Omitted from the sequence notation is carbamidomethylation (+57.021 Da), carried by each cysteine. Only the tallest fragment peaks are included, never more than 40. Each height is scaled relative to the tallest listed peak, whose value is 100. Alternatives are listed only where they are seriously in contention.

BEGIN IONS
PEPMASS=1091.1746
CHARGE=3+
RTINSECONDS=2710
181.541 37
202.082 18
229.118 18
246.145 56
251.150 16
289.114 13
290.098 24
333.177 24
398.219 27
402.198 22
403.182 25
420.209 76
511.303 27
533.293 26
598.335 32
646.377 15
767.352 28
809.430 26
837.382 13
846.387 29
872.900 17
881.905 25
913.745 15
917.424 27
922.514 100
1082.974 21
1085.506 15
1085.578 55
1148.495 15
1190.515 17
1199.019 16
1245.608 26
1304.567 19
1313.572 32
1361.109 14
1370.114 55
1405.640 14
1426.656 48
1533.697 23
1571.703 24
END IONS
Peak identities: y2 +NL at 246.145; y3 +S at 333.177; y4 +S at 420.209; y5 +I at 533.293; y6 +L at 646.377; b2 +IH at 251.150; b3 +F at 398.219; b4 +I at 511.303; b5 +S at 598.335; b7 +PN at 809.430; b8 +I at 922.514; b9 +Y at 1085.578; b10 +C at 1245.608; b11 +C at 1405.640; b13 +GA at 1533.697; b13++ at 767.352; b15++ +GT at 846.387; b16++ +A at 881.905; b17++ +A at 917.424; b20++ +DTD at 1082.974; b21++ +M at 1148.495; b22++ +T at 1199.019; b24++ +TQ at 1313.572; b25++ +L at 1370.114; b26++ +I at 1426.656; y2-NH3 at 229.118; y4-H2O at 402.198; y4-NH3 at 403.182; b15-H2O++ at 837.382; b16-H2O++ at 872.900; b22-NH3++ at 1190.515; b24-H2O++ at 1304.567; b25-H2O++ at 1361.109; parent-NH3+++ at 1085.506; int SN at 202.082; int SSN at 289.114
Interpretation: IHFISPNIYCCGAGTAADTDMTTQLISSNL
Confidence: high, 99%
Molecular formula: C139H219N37O48S3
Theoretical neutral mass: 3270.4995 Da
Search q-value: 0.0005
Precursor neutral mass: 3270.502 Da
Specificity: one end was not made by the enzyme
Stretches of unproven order: I1-H2, P6-N7, G12-A13, G14-T15, D18-D20, T23-Q24, N29-L30

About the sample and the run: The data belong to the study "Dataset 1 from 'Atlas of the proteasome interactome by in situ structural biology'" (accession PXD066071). The origin of the sample is Homo sapiens. In situ photo-crosslinking (SDA, UV) of HCT116 cells with a tagged proteasome subunit, followed by pull-down and crosslinking mass spectrometry to map proteasome interactions. These runs are size-exclusion fractions of enriched crosslinked peptides from the 26S proteasome, measured with a BoxCar method. Recorded for this sample: treatment: in situ SDA crosslinking with UV; fraction: SEC fraction 5. Proteins were digested with trypsin. Measured on Orbitrap Eclipse.